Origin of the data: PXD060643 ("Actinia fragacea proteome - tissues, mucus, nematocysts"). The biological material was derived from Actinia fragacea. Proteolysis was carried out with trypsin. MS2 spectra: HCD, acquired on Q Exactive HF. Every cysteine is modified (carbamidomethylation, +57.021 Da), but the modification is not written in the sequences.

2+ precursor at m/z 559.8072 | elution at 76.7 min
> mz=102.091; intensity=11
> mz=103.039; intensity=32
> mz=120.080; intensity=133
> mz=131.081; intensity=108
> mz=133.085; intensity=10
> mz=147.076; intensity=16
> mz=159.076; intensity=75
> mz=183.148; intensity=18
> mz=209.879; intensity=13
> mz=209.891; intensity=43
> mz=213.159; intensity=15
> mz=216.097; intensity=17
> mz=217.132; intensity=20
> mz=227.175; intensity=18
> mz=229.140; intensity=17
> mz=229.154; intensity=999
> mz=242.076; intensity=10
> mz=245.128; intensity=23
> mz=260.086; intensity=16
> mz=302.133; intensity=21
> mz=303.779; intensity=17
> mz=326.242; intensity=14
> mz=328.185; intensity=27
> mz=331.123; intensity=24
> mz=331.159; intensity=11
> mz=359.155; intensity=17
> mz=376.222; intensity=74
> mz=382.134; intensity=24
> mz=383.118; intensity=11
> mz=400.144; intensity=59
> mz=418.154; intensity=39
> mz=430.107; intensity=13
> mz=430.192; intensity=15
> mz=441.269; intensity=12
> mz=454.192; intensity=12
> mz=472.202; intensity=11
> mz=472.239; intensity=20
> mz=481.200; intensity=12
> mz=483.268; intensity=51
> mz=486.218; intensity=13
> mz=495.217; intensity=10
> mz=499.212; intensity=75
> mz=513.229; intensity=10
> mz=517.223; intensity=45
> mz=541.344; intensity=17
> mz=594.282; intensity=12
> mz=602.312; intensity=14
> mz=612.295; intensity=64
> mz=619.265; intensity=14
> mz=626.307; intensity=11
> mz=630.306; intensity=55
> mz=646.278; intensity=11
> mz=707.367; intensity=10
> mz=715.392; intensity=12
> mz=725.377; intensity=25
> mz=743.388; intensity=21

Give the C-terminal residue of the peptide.
It is leucine or isoleucine (L/I).

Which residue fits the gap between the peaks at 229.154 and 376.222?
That is a gap of 147.068, so it matches phenylalanine (F) (residue mass 147.068).

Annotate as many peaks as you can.
ion	m/z
y2	229.154
y3	376.222
b2	159.076
b3	216.097
b5	418.154
b6	517.223
b7	630.306
b8	743.388
b5-H2O	400.144
b6-H2O	499.212
b7-H2O	612.295
b8-H2O	725.377
a2	131.081
a7	602.312
a8	715.392
int. VL	213.159
int. FP-CO	217.132
int. LL	227.175
int. GSD-H2O	242.076
int. FP	245.128
int. GSD	260.086
int. SDV	302.133
int. VLL	326.242
int. DVL	328.185
int. AGSD	331.123
int. GSDV	359.155
int. DVLL	441.269
immonium F	120.080

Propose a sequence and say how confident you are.
SAGSDVLLFPL
Confidence in the match: high

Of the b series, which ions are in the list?
b2, b3, b5, b6, b7 and b8.

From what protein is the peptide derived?
Aminopeptidase W07G4.4 (LOC116302420, A0A6P8IMG4, Actinia tenebrosa), residues 55 to 65.

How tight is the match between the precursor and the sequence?
Error -1.9 ppm vs. calculated m/z 559.8082.

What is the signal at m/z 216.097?
Peak m/z 216.097 -> b3: the first 3 residues (SAG), charge 1+.